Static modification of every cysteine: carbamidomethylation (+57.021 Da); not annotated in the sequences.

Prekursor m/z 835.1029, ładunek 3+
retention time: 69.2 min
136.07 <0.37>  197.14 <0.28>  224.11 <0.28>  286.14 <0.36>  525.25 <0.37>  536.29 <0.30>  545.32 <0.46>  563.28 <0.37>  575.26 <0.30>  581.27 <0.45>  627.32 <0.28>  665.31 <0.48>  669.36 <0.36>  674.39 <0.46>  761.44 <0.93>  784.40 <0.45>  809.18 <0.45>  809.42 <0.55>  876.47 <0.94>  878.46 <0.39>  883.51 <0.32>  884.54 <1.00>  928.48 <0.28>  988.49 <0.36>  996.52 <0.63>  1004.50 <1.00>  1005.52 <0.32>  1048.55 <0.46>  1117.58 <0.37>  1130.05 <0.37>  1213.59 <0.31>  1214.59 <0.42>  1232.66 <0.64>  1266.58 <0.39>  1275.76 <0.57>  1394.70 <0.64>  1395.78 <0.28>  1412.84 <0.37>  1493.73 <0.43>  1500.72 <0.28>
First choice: VADLGNVNVNLYNLQDSCLLIR
Confidence in the match: very likely
Monoisotopic mass: 2502.2901 Da
Mass error: -1.3 ppm
Backbone bonds with an ion: 9 of 21
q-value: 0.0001
Stretches of unproven order: V1-D3, L4-V7, N8-N10, Y12-N13, C18-R22
Peak assignments:
- imm. Y, 136.07
- b3, 286.14
- b7, 669.36
- y5, 674.39
- y6, 761.44
- y7, 876.47
- b10, 996.52
- y8, 1004.50
- y9, 1117.58
- y11, 1394.70

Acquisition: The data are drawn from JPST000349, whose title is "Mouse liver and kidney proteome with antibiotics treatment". The sample was obtained from Mus musculus. The sample: material: liver. Digestion was done with trypsin. What were the spectra measured on? TripleTOF 5600.